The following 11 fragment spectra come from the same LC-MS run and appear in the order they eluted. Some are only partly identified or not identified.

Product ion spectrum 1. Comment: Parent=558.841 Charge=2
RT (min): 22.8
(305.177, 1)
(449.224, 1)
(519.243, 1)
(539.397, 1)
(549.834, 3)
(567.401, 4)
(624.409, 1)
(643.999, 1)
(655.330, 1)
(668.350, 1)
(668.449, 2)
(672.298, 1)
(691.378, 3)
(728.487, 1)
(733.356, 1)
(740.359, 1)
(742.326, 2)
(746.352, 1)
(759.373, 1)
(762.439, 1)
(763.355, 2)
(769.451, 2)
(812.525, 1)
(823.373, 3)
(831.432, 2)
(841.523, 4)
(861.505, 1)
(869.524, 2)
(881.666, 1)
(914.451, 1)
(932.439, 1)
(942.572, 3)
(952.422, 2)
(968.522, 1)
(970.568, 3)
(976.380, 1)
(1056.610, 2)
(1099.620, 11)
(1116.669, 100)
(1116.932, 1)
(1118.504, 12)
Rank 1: RVVLVTSGGTK
Match probability: 0.90
Formula: C48H89N15O15 | Calculated mass: 1115.6663 Da | Share of listed intensity explained: 13% | Bond coverage: 6 of 10 | Observed mass: 1115.667 Da | Residues the ladder does not order: R1-V2, L4-V5, S7-G9
Identified fragments: 549.834 (precursor-H2O 2+) | 567.401 (b5) | 668.449 (b6) | 762.439 (y8) | 841.523 (a9) | 861.505 (y9) | 869.524 (b9) | 942.572 (y10-H2O) | 970.568 (b10)

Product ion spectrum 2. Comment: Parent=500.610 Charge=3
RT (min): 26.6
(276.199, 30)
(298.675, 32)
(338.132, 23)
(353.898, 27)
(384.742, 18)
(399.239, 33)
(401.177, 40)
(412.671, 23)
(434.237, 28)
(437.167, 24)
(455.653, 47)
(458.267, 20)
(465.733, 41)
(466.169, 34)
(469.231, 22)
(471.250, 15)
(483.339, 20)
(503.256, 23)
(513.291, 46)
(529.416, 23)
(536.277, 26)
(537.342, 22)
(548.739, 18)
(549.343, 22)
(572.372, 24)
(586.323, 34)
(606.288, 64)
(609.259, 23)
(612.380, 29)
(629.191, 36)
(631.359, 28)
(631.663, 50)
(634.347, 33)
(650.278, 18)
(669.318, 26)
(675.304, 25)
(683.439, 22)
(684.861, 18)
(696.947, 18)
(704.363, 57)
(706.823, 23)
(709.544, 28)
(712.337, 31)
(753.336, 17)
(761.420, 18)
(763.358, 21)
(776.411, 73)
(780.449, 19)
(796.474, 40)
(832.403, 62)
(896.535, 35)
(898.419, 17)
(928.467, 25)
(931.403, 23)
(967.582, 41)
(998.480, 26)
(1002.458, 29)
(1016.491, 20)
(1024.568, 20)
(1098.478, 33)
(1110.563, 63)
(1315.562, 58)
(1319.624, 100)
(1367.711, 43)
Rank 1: KKNLSPGAVESDVR
Match probability: 0.90
Formula: C63H110N20O22 | Calculated mass: 1498.8104 Da | Share of listed intensity explained: 11% | Bond coverage: 4 of 13 | Observed mass: 1498.808 Da | Residues the ladder does not order: K1-L4, S5-P6, G7-A8, V9-E10, S11-R14
Identified fragments: 704.363 (y6) | 796.474 (b8) | 832.403 (y8) | 998.480 (y10-H2O) | 1016.491 (y10) | 1024.568 (b10)

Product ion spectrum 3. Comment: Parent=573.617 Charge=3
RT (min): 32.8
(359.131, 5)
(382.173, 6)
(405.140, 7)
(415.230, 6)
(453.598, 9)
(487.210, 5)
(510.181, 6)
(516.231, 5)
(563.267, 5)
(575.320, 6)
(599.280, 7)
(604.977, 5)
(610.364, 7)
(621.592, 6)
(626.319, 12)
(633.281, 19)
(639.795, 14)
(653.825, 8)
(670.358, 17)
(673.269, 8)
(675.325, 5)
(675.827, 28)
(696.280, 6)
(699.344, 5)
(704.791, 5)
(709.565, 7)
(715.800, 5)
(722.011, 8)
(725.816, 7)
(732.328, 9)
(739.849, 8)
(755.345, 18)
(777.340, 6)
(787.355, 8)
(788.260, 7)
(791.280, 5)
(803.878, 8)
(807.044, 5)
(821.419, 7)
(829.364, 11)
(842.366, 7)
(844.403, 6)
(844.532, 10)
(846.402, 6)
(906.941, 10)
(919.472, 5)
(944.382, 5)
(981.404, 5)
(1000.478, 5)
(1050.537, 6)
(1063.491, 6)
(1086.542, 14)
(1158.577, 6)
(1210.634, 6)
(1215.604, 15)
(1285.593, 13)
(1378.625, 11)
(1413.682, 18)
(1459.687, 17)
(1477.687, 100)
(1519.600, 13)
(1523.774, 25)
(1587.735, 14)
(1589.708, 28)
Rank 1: LQQAQEM[Oxidation]LKEAEER
Match probability: 0.90
Formula: C70H119N21O27S | Calculated mass: 1717.8305 Da | Share of listed intensity explained: 34% | Bond coverage: 5 of 13 | Observed mass: 1717.829 Da | Residues the ladder does not order: L1-Q2, Q5-K9, A11-R14
Identified fragments: 405.140 (QEM[Oxidation] internal) | 487.210 (y4-NH3) | 633.281 (y5) | 639.795 (y10 2+) | 675.325 (y11 2+) | 699.344 (b12-H2O 2+) | 1086.542 (b9) | 1215.604 (b10) | 1413.682 (y12-CH4SO) | 1459.687 (y12-H2O) | 1477.687 (y12) | 1587.735 (y13-H2O)

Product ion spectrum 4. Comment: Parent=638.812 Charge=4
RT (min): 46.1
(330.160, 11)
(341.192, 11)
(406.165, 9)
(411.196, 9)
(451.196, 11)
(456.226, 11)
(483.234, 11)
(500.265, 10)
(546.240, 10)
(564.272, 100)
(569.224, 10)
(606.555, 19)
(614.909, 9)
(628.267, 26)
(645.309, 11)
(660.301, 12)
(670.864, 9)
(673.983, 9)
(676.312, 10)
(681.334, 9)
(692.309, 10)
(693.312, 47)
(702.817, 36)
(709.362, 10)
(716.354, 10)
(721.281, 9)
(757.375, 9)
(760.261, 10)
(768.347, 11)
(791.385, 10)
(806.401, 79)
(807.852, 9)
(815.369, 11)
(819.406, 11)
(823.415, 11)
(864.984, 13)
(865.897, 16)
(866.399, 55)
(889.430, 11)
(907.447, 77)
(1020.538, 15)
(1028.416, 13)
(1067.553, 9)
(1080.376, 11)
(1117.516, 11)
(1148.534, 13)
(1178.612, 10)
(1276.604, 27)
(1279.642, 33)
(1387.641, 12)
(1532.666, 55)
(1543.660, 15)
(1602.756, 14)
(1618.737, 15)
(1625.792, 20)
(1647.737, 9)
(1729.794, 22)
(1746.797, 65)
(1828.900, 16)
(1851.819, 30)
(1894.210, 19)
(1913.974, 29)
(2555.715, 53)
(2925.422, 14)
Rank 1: KM[Oxidation]QQENM[Oxidation]KPQEQLTLEPYER
Match probability: 0.90
Formula: C107H174N30O38S2 | Calculated mass: 2551.2047 Da | Share of listed intensity explained: 41% | Bond coverage: 7 of 19 | Observed mass: 2551.219 Da | Residues the ladder does not order: K1-N6, M7-E11, P17-R20
Identified fragments: 564.272 (y4) | 693.312 (y5) | 702.817 (b11 2+) | 806.401 (y6) | 889.430 (y14 2+) | 907.447 (y7) | 1020.538 (y8) | 1276.604 (precursor 2+) | 1532.666 (b12) | 1729.794 (b14-NH3) | 1746.797 (b14)

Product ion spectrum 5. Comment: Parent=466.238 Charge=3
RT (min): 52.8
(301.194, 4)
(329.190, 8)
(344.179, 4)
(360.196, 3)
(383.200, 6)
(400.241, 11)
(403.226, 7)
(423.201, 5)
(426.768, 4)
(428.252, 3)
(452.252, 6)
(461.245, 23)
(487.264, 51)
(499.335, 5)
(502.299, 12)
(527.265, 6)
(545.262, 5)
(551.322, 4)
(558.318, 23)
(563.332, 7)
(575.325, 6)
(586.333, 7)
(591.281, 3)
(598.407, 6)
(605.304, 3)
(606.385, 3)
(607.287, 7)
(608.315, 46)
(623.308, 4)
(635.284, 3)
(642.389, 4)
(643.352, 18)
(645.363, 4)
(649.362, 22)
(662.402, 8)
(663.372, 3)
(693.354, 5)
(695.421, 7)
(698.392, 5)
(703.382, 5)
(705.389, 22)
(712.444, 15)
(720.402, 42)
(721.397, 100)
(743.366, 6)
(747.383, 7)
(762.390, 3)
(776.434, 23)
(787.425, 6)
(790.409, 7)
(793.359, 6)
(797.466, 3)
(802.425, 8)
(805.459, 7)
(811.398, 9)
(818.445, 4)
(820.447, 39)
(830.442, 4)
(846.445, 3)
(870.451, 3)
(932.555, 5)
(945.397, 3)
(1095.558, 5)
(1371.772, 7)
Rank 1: FKM[Oxidation]PSFGVSAPGR
Match probability: 0.99
Formula: C63H97N17O17S | Calculated mass: 1395.6969 Da | Share of listed intensity explained: 18% | Bond coverage: 6 of 12 | Observed mass: 1395.692 Da | Residues the ladder does not order: F1-M3, P4-S5, S9-A10, P11-R13
Identified fragments: 329.190 (y3) | 383.200 (y4-NH3) | 423.201 (b3) | 487.264 (y5) | 586.333 (y6) | 607.287 (b5) | 643.352 (y7) | 747.383 (b7-CH4SO) | 790.409 (y8) | 793.359 (b7-H2O) | 846.445 (b8-CH4SO)

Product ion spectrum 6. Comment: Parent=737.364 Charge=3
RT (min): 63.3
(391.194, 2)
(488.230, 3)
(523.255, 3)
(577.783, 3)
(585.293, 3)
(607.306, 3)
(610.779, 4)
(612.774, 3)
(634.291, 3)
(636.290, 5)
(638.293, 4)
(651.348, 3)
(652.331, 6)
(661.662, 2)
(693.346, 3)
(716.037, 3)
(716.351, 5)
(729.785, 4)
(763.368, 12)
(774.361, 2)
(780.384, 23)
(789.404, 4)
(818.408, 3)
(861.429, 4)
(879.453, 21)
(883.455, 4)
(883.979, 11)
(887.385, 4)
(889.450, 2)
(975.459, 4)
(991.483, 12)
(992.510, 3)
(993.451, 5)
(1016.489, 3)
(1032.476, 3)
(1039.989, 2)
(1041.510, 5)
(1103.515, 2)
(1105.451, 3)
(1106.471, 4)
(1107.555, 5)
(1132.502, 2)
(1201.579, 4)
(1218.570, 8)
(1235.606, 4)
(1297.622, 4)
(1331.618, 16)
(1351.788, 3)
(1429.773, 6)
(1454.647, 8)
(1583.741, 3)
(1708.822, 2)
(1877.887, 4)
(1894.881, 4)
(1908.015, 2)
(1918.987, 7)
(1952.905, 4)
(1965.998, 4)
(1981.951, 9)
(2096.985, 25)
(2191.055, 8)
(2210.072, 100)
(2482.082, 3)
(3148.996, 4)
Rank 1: LDSELRNM[Oxidation]QDLVEDFKNK
Match probability: 0.99
Formula: C93H152N26O34S | Calculated mass: 2209.0685 Da | Share of listed intensity explained: 59% | Bond coverage: 9 of 17 | Observed mass: 2209.070 Da | Residues the ladder does not order: S3-E4, L5-M8, D10-L11, D14-N17
Identified fragments: 391.194 (DFK internal) | 488.230 (b8 2+) | 651.348 (y5) | 763.368 (y6-NH3) | 780.384 (y6) | 818.408 (y13-NH3 2+) | 879.453 (y7) | 883.455 (y14 2+) | 975.459 (b8) | 991.483 (y16 2+) | 1032.476 (b17 2+) | 1039.989 (y17-H2O 2+) | 1103.515 (b9) | 1107.555 (y9) | 1235.606 (y10) | 1331.618 (b11) | 1877.887 (y15-NH3) | 1981.951 (y16) | 2096.985 (y17) | 2210.072 (precursor)

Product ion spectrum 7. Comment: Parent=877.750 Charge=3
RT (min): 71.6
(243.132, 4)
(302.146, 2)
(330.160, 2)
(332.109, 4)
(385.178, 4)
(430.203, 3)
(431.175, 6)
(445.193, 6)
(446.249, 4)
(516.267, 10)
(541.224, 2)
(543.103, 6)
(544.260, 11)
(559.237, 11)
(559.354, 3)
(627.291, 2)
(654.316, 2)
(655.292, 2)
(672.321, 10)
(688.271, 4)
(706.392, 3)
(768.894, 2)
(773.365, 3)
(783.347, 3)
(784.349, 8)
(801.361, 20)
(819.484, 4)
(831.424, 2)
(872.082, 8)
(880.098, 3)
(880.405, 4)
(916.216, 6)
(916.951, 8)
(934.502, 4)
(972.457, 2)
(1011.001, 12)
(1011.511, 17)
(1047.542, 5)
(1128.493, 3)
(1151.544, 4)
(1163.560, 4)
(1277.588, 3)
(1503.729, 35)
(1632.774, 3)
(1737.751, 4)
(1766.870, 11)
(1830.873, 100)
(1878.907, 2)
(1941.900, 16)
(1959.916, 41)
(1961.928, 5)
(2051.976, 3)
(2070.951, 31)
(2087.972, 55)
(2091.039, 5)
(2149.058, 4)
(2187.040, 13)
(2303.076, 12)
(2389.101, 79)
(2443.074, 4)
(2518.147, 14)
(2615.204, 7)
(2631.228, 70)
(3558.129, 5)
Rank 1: IESDVQEPTEPEDDLDIM[Oxidation]LGNKK
Match probability: 0.99
Formula: C110H179N27O45S | Calculated mass: 2630.2269 Da | Share of listed intensity explained: 77% | Bond coverage: 12 of 22 | Observed mass: 2630.228 Da | Residues the ladder does not order: P8-T9, P11-L15, D16-I17, L19-K23
Identified fragments: 243.132 (b2) | 332.109 (ESD internal) | 431.175 (ESDV internal) | 445.193 (b4) | 516.267 (a5) | 544.260 (b5) | 559.354 (y5) | 655.292 (b6-NH3) | 672.321 (b6) | 706.392 (y6) | 773.365 (a7) | 783.347 (b7-H2O) | 801.361 (b7) | 872.082 (precursor-NH3 3+) | 880.405 (b8-H2O) | 934.502 (y8) | 1128.493 (b10) | 1151.544 (y20 2+) | 1503.729 (y13) | 1632.774 (y14) | 1766.870 (y16-CH4SO) | 1830.873 (y16) | 1941.900 (y17-H2O) | 1959.916 (y17) | 2070.951 (y18-NH3) | 2087.972 (y18) | 2187.040 (y19) | 2389.101 (y21) | 2518.147 (y22) | 2631.228 (precursor)

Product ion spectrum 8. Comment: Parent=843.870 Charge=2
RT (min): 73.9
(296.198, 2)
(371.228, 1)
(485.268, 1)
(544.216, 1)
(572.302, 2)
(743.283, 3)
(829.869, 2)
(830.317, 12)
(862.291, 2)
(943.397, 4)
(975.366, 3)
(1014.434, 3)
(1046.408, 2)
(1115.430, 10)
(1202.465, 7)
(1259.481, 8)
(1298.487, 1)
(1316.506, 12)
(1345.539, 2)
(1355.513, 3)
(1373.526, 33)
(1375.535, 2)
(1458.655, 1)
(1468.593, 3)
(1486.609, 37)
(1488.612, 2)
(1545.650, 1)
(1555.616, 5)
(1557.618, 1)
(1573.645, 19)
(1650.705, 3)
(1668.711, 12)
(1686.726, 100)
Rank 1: SILEEDEEDEEPPR
Match probability: 0.60
Observed mass: 1685.725 Da
Identified fragments: 296.198 (b3-H2O) | 572.302 (b5) | 1115.430 (y9) | 1355.513 (y11-H2O) | 1373.526 (y11) | 1468.593 (y12-H2O) | 1486.609 (y12) | 1686.726 (precursor)

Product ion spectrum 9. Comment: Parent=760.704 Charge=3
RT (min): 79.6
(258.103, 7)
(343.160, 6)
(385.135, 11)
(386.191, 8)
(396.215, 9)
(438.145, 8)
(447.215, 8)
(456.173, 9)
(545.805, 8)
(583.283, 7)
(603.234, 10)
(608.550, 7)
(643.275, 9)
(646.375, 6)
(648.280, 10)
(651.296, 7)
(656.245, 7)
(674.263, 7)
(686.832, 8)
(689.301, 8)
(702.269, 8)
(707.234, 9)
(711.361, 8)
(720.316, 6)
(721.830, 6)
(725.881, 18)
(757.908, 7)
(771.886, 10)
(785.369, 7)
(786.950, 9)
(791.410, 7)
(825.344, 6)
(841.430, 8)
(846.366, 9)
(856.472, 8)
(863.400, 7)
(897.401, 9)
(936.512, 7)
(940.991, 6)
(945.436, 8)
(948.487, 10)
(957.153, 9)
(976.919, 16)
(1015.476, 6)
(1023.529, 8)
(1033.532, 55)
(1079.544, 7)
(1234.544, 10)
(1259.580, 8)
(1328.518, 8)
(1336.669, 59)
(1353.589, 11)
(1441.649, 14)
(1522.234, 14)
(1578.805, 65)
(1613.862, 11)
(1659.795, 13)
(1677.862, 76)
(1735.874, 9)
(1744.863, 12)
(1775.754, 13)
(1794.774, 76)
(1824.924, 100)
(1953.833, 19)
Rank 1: [Gln->pyro-Glu]-QSGEAFVELGSEDDVKM[Oxidation]ALKK
Match probability: 0.90
Formula: C98H158N24O36S | Calculated mass: 2279.0991 Da | Share of listed intensity explained: 37% | Bond coverage: 5 of 20 | Observed mass: 2279.090 Da | Residues the ladder does not order: Q1-E4, E8-L9, G10-K21
Identified fragments: 385.135 (b4) | 456.173 (b5) | 603.234 (b6) | 948.487 (y17 2+) | 1336.669 (y12) | 1578.805 (y14) | 1613.862 (y15-CH4SO) | 1677.862 (y15) | 1824.924 (y16)

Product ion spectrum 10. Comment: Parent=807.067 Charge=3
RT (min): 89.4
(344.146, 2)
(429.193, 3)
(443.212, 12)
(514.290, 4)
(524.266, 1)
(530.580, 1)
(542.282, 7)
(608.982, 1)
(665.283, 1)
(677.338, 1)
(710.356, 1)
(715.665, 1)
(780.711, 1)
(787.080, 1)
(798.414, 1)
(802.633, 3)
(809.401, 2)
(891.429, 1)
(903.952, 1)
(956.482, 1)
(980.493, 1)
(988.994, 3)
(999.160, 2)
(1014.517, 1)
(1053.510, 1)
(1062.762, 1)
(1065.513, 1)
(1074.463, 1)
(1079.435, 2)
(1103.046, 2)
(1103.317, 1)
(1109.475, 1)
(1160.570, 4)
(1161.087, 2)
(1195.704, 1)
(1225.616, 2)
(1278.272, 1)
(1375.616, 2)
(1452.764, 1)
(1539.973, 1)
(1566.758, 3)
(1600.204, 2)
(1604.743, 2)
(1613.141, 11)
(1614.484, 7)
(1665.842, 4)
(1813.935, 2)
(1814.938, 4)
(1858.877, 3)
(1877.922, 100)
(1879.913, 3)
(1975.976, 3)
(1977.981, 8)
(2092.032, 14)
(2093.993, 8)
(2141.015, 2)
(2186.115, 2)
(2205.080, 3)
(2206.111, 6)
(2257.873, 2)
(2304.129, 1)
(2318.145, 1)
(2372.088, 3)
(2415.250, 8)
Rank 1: VDIDVPDVDVQGPDWHLKM[Oxidation]PK
Match probability: 0.90
Formula: C108H167N27O34S | Calculated mass: 2418.1889 Da | Share of listed intensity explained: 57% | Bond coverage: 7 of 20 | Observed mass: 2418.179 Da | Residues the ladder does not order: P6-D7, D9-K21
Identified fragments: 344.146 (DID internal) | 443.212 (b4) | 514.290 (a5) | 524.266 (b5-H2O) | 542.282 (b5) | 980.493 (y17-NH3 2+) | 988.994 (y17 2+) | 1053.510 (y8-NH3) | 1103.046 (y19 2+) | 1160.570 (y20 2+) | 1566.758 (y13) | 1665.842 (y14) | 1877.922 (y16) | 2092.032 (y18) | 2205.080 (y19)

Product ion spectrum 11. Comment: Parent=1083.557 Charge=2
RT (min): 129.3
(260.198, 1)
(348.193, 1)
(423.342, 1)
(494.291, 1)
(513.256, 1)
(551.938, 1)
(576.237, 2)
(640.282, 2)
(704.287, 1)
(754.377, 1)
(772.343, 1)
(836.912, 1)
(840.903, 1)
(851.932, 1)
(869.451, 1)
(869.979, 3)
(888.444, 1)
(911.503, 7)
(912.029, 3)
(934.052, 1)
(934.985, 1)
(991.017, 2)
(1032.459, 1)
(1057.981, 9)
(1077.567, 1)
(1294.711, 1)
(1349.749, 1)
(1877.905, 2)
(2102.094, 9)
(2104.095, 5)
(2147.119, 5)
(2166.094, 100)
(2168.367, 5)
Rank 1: ADLEM[Oxidation]QIENLKEELAYLK
Match probability: 0.90
Formula: C95H156N22O33S | Calculated mass: 2165.0926 Da | Share of listed intensity explained: 5% | Bond coverage: 6 of 17 | Observed mass: 2165.099 Da | Residues the ladder does not order: A1-E4, E8-L14, A15-Y16, L17-K18
Identified fragments: 260.198 (y2) | 494.291 (y4) | 576.237 (b5) | 704.287 (b6) | 836.912 (b14 2+) | 869.451 (y14 2+) | 1349.749 (y11)

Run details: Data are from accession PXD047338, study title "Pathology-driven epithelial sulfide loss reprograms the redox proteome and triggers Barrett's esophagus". Sample organism: Homo sapiens. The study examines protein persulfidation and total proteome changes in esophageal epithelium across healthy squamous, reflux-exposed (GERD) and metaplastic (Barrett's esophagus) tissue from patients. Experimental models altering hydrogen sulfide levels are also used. Sample conditions: material: esophageal biopsy. Enzyme used for proteolysis: trypsin. Instrument used: timsTOF Pro 2.